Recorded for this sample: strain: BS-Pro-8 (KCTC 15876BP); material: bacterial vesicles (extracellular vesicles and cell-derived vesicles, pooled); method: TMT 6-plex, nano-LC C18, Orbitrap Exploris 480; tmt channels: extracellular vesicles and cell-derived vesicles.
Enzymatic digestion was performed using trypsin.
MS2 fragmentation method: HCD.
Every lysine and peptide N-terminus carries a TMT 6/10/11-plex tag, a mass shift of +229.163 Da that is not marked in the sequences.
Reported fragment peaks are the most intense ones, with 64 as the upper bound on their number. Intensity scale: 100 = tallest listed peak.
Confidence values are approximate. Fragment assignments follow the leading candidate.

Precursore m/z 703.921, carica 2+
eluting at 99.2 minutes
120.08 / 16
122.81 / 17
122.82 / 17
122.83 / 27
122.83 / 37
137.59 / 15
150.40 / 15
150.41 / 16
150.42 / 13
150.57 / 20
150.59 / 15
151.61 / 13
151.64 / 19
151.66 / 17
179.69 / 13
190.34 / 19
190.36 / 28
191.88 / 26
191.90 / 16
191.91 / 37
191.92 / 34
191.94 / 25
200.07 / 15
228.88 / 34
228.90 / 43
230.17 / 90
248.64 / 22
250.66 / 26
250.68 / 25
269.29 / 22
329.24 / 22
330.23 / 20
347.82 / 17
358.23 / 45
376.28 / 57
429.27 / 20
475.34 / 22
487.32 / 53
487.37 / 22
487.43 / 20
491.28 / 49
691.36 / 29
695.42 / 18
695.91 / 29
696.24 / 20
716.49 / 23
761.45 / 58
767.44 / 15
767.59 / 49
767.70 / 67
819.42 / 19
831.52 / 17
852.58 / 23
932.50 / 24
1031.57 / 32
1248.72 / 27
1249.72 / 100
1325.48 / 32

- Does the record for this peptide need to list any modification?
  No, none.

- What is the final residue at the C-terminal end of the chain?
  Lysine, written K.

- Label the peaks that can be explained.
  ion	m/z
y1 +K	376.28
y2 +V	475.34
y4 +QL	716.49
y5 +D	831.52
b1 +Q	358.23
b2 +A	429.27
b4 +FD	691.36
b5 +Q	819.42
b6 +L	932.50
b7 +V	1031.57
a1	330.23
precursor-NH3(2+)	695.42
F immonium	120.08
tag ion	230.17
precursor-NH3(2+)+i	695.91

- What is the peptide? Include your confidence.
  - QAFDQLVK | near certain

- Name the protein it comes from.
  M13 family peptidase (CYJ91_03940, A0AAP8LX46), residues 506 to 513 (not unique: other genes encoding it, 3).